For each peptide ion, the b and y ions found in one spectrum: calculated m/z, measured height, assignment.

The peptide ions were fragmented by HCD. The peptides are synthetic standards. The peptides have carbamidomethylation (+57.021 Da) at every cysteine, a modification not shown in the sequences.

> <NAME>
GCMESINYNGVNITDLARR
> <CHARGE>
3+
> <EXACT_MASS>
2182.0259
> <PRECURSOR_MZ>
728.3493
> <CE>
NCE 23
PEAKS
983.494;100% "y17++" / 917.974;90% "y16++" / 853.453;100% "y15++" /
809.937;40% "y14++" / 753.395;82% "y13++" / 696.373;24% "y12++" /
678.259;7% "b6" / 614.841;14% "y11++" / 565.174;7% "b5" /
557.820;7% "y10++" / 515.341;2% "y4" / 479.775;2% "y8++" /
478.142;15% "b4" / 349.100;16% "b3" / 218.059;54% "b2"

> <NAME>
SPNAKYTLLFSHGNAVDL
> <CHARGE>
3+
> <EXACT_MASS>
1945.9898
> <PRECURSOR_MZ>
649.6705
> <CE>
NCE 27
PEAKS
1135.615;4% "b10" / 988.546;7% "b9" / 959.458;3% "y9" /
908.455;56% "b17++" / 875.462;11% "b8" / 850.941;53% "b16++" /
812.390;3% "y8" / 801.407;100% "b15++" / 765.889;38% "b14++" /
762.378;7% "b7" / 708.867;4% "b13++" / 680.356;4% "b12++" /
661.330;8% "b6" / 593.317;2% "y11++" / 498.267;9% "b5" /
494.777;2% "b9++" / 438.235;4% "b8++" / 370.172;15% "b4" /
346.197;2% "y3" / 299.135;3% "b3" / 247.129;91% "y2" /
185.092;5% "b2" / 132.102;59% "y1"

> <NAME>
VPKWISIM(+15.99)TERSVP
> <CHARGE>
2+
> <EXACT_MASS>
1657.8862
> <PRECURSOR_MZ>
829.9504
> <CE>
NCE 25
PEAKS
1462.772;2% "y12" / 1334.677;7% "y11" / 1148.598;10% "y10" /
1035.514;13% "y9" / 971.538;4% "b8" / 948.482;2% "y8" /
835.398;2% "y7" / 824.503;2% "b7" / 780.416;14% "y13++" /
772.419;100% "b13++" / 731.890;13% "y12++" / 722.884;15% "b12++" /
688.362;2% "y6" / 624.387;8% "b5" / 511.303;10% "b4" /
325.223;9% "b3" / 197.128;2% "b2" / 116.071;2% "y1"

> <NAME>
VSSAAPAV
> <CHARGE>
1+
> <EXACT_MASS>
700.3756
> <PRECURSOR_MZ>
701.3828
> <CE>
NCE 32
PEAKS
584.304;2% "b7" / 513.267;2% "b6" / 416.214;8% "b5" /
357.213;11% "y4" / 345.177;4% "b4" / 286.176;100% "y3" /
189.123;5% "y2" / 187.108;3% "b2"

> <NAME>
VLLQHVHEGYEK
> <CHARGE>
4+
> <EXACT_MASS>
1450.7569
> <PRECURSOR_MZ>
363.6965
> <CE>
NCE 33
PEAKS
998.469;20% "y8" / 861.410;46% "y7" / 762.342;100% "y6" /
625.283;60% "y5" / 620.309;14% "y10++" / 591.361;6% "b5" /
563.767;6% "y9++" / 507.280;2% "b9++" / 499.738;68% "y8++" /
496.240;72% "y4" / 439.219;18% "y3" / 431.209;7% "y7++" /
413.875;1% "y10+++" / 381.674;23% "y6++" / 333.495;2% "y8+++" /
276.155;42% "y2" / 213.160;17% "b2" / 147.113;93% "y1"

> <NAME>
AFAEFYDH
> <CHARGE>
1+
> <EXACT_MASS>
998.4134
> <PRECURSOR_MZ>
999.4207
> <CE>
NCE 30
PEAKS
928.384;7% "y7" / 781.315;21% "y6" / 729.324;7% "b6" /
710.278;20% "y5" / 581.235;49% "y4" / 566.261;10% "b5" /
434.167;71% "y3" / 419.193;53% "b4" / 290.150;44% "b3" /
271.104;81% "y2" / 219.113;47% "b2" / 156.077;100% "y1"

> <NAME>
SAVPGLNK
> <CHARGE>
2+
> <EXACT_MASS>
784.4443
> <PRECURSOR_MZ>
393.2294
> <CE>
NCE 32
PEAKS
627.382;10% "y6" / 528.314;100% "y5" / 431.261;18% "y4" /
374.240;7% "y3" / 314.195;2% "y6++" / 264.661;28% "y5++" /
261.156;26% "y2" / 258.145;8% "b3" / 159.076;50% "b2" /
147.113;3% "y1"

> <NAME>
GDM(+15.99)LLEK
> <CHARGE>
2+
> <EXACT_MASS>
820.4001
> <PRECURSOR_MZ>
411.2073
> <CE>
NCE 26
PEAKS
764.386;4% "y6" / 675.302;4% "b6" / 649.359;100% "y5" /
546.259;9% "b5" / 502.324;91% "y4" / 433.175;21% "b4" /
389.239;75% "y3" / 382.697;27% "y6++" / 325.183;24% "y5++" /
320.091;73% "b3" / 276.155;67% "y2" / 173.056;47% "b2" /
147.113;82% "y1"

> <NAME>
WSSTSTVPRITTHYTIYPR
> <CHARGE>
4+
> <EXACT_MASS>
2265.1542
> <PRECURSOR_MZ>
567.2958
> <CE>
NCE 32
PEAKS
953.513;19% "y16++" / 949.489;7% "y7" / 916.471;3% "b16++" /
902.989;60% "y15++" / 859.473;42% "y14++" / 812.430;62% "y6" /
808.949;21% "y13++" / 759.415;67% "y12++" / 698.021;3% "b18+++" /
694.032;32% "y18+++" / 665.022;37% "y17+++" / 659.344;11% "b12++" /
650.278;2% "b6" / 649.367;100% "y5" / 636.011;32% "y16+++" /
632.838;3% "y10++" / 602.328;24% "y15+++" / 573.318;14% "y14+++" /
558.296;2% "b10++" / 548.319;39% "y4" / 539.635;3% "y13+++" /
525.772;2% "y8++" / 506.612;3% "y12+++" / 475.248;14% "y7++" /
435.235;25% "y3" / 406.719;2% "y6++" / 274.119;9% "b2" /
272.172;12% "y2" / 175.119;13% "y1"